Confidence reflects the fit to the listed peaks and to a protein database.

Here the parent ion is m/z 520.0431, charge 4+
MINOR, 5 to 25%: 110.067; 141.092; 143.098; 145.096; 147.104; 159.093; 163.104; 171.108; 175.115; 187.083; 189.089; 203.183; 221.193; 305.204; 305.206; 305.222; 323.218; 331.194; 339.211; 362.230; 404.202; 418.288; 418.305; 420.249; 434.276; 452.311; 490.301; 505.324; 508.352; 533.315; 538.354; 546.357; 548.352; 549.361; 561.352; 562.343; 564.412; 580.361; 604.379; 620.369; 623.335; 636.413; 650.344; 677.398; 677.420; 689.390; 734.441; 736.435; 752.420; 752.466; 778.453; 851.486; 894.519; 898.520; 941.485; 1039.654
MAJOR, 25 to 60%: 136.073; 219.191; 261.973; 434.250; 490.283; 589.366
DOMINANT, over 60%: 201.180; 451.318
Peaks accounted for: 451.318 (y1), 580.361 (y2), 677.420 (y3), 339.211 (y3²⁺), 778.453 (y4), 362.230 (b1), 490.301 (b2), 589.366 (b3), 752.420 (b4), 851.486 (b5), 562.343 (y2-H2O)
Best candidate: (itraq8)-GQVYVFDSVTPEK(itraq8)
P(correct): 0.99
Could also be: n/a
PTMs: an iTRAQ 8-plex tag on the N-terminus and an iTRAQ 8-plex tag on K13
Elemental formula: C81[13C]14H149N21[15N]2O28
Precursor error: +3.9 ppm
Explained intensity: 24%
Backbone bonds with an ion: 9 of 12
Observed mass: 2076.143 Da
Stretches of unproven order: F6-V9

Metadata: Source species: Arachis hypogaea. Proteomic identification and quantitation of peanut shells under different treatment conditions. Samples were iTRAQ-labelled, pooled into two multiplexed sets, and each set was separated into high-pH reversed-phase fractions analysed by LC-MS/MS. Recorded for this sample: run type: fraction series; material: shell; extract: high-pH reversed-phase peptide fraction; itraq channels: mixed treatment conditions. Digest: trypsin. MS used: TripleTOF 5600.